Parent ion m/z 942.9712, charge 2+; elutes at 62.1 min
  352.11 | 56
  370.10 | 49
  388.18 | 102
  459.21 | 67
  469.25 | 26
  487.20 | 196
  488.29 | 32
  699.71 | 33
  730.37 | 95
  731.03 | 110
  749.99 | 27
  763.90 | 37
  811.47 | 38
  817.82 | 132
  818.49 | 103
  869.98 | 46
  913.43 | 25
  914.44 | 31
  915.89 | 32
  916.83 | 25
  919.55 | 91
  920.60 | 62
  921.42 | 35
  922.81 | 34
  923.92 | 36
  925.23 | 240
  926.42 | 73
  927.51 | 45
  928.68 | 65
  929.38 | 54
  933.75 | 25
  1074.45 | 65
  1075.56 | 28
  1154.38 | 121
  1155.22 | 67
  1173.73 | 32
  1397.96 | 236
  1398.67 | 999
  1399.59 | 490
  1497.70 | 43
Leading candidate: YSHVPQVC[Carbamidomethyl]YGSALQAAK[Label:13C(6)]
P(correct): 0.90
Not ruled out: none in contention
Chemical formula: C77[13C]6H127N23O25S
Theoretical neutral mass: 1883.9295 Da
Error: -0.9 ppm
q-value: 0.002
Source protein: SED5-binding protein 3 (SFB3, P38810)
Stretches of unproven order: Y1-S2, P5-V7, Y9-K17
Annotation:
  352.11 | 56 unassigned
  370.10 | 49 b3-H2O
  388.18 | 102 b3
  459.21 | 67 a4
  469.25 | 26 b4-H2O
  487.20 | 196 b4
  488.29 | 32 b4 isotope
  699.71 | 33 unassigned
  730.37 | 95 unassigned
  731.03 | 110 unassigned
  749.99 | 27 unassigned
  763.90 | 37 unassigned
  811.47 | 38 b7
  817.82 | 132 y15++
  818.49 | 103 unassigned
  869.98 | 46 unassigned
  913.43 | 25 unassigned
  914.44 | 31 y9
  915.89 | 32 unassigned
  916.83 | 25 unassigned
  919.55 | 91 unassigned
  920.60 | 62 unassigned
  921.42 | 35 unassigned
  922.81 | 34 unassigned
  923.92 | 36 unassigned
  925.23 | 240 unassigned
  926.42 | 73 unassigned
  927.51 | 45 unassigned
  928.68 | 65 unassigned
  929.38 | 54 unassigned
  933.75 | 25 unassigned
  1074.45 | 65 y10
  1075.56 | 28 y10 isotope
  1154.38 | 121 unassigned
  1155.22 | 67 unassigned
  1173.73 | 32 unassigned
  1397.96 | 236 unassigned
  1398.67 | 999 y13
  1399.59 | 490 y13 isotope
  1497.70 | 43 y14

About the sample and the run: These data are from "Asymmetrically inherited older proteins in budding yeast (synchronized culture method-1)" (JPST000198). The specimen is from Saccharomyces cerevisiae. Conditions of this sample: material: daughter cells; treatment: alpha-factor synchronization; time: one cell cycle after G1 release; fraction: fraction 21. Digest: trypsin. These spectra were measured on LTQ Orbitrap. Expect fragment mass errors of up to 0.5 m/z.